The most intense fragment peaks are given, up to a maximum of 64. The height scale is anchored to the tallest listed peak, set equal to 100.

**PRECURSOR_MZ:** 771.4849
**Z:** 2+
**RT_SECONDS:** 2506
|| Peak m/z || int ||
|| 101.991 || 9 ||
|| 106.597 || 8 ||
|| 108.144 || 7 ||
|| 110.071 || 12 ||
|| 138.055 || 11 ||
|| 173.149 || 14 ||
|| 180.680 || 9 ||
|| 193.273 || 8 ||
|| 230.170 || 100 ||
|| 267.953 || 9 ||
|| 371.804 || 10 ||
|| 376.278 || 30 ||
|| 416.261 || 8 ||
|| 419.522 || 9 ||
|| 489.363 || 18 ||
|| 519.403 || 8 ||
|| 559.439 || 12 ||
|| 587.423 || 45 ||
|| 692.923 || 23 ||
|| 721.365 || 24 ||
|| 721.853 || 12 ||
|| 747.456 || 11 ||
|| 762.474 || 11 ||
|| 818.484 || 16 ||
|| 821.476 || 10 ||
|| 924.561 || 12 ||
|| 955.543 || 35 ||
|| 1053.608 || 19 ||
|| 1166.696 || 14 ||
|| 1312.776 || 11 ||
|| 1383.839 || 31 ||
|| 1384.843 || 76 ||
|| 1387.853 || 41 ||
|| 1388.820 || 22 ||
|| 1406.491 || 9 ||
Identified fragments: y(1)+ +K[TMT6plex] = 376.278 | y(2)+ +L = 489.363 | y(4)+ +EE = 747.456 | y(5)+ +A = 818.484 | y(6)+ +H = 955.543 | b(1)+ +[TMT6plex]-K[TMT6plex] = 587.423 | b(4)+ +HAE = 924.561 | b(5)+ +E = 1053.608 | b(6)+ +L = 1166.696 | a(1)+ = 559.439 | precursor-H2O++ = 762.474 | imm H = 110.071 | cleaved tag = 230.170
Suggested sequence: [TMT6plex]-K[TMT6plex]HAEELK[TMT6plex]
ID confidence: almost certain, 99%
Precursor mass error: +0.4 ppm
Matched intensity: 48%
Bonds covered: 6 of 6
Protein: Apolipoprotein A-IV (APOA4, Q32PJ2)
Position in protein: 247-253
Species: Bos taurus
Measured neutral mass: 1540.955 Da

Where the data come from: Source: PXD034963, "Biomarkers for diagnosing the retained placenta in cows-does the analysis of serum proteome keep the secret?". Organism of origin: Bos taurus. Protease: trypsin. Analysis was carried out on Q Exactive.